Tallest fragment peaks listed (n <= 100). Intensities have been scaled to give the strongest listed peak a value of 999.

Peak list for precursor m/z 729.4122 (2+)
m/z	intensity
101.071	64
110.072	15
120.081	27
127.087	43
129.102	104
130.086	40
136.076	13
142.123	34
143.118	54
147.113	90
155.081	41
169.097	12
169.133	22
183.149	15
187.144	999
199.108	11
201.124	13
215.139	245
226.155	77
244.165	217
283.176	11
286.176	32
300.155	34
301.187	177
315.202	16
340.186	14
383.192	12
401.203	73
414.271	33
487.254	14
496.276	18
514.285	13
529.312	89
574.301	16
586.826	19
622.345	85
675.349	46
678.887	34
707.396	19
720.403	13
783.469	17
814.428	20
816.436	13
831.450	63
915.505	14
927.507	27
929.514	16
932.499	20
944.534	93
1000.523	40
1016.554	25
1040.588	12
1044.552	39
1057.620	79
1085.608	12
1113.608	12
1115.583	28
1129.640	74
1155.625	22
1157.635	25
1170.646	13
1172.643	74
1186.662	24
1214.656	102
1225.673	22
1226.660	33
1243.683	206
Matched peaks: int(GP-CO) 127.087, y1-H2O 129.102, y1-NH3 130.086, y1 147.113, int(GP) 155.081, a2 187.144, b2 215.139, y2-H2O 226.155, y2 244.165, y3-H2O 283.176, b3 286.176, int(IAD) 300.155, y3 301.187, b4-H2O 383.192, b4 401.203, y4 414.271, b5-H2O 496.276, b5 514.285, y9++ 529.312, y5 574.301, y10++ 586.826, y11++ 622.345, y6 675.349, y12++ 678.887, precursor-H2O++ 720.403, b7 783.469, y7-NH3 814.428, y7 831.450, y8-NH3 927.507, y8 944.534, a9 1016.554, y9-NH3 1040.588, b9 1044.552, y9 1057.620, a10 1129.640, y10-NH3 1155.625, b10 1157.635, y10 1172.643, a11 1186.662, b11 1214.656, y11-H2O 1225.673, y11-NH3 1226.660, y11 1243.683
Peptide candidates:
#1 TIADIIRTC[+57.0215]LGPK (99%)
Elemental formula: C63H112N18O19S | Calculated mass: 1456.8072 Da | Mass error: +1.8 ppm

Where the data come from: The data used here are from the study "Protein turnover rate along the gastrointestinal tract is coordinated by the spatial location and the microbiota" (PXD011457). Species sampled: Mus musculus. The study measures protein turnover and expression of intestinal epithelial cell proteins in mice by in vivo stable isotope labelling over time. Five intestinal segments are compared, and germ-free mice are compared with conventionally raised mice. Sample conditions: fraction: SAX fraction pH 11. The digest was prepared with trypsin. MS/MS fragmentation: HCD.